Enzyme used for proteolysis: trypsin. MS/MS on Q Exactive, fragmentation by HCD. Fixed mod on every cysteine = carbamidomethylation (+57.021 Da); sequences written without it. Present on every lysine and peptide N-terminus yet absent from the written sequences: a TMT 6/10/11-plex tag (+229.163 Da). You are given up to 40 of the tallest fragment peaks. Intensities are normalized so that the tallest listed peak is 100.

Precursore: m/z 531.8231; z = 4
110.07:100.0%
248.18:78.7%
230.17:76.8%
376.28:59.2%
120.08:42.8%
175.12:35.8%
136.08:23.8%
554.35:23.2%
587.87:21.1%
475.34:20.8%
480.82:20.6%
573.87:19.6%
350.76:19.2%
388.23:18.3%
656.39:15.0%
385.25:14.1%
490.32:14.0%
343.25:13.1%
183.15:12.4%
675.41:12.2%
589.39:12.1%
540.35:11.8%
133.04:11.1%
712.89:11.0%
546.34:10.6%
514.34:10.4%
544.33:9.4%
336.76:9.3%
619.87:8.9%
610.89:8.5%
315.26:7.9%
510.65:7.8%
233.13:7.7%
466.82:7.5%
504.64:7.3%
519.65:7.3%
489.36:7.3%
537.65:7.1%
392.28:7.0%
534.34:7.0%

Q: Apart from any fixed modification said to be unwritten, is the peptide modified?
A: No, none to report.

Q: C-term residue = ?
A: Arginine (R).

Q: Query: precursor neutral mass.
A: (m/z − 1.00728) × 4 = 2123.263 Da.

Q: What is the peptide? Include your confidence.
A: LKPYFLEAYRPIR
Probability correct: 0.99
Not ruled out: none close

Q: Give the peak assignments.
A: y1 = 175.12; y3 = 385.25; y6 2+ = 388.23; y11 2+ = 712.89; b1 = 343.25; b2 2+ = 350.76; b4 2+ = 480.82; b5 2+ = 554.35; b6 2+ = 610.89; b7 2+ = 675.41; a1 = 315.26; F immonium = 120.08; Y immonium = 136.08; intact tag = 230.17

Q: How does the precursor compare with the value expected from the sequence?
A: The calculated m/z equals 531.8238; accordingly, the error equals -1.3 ppm.

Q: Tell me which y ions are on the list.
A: y1, y3, y6 and y11.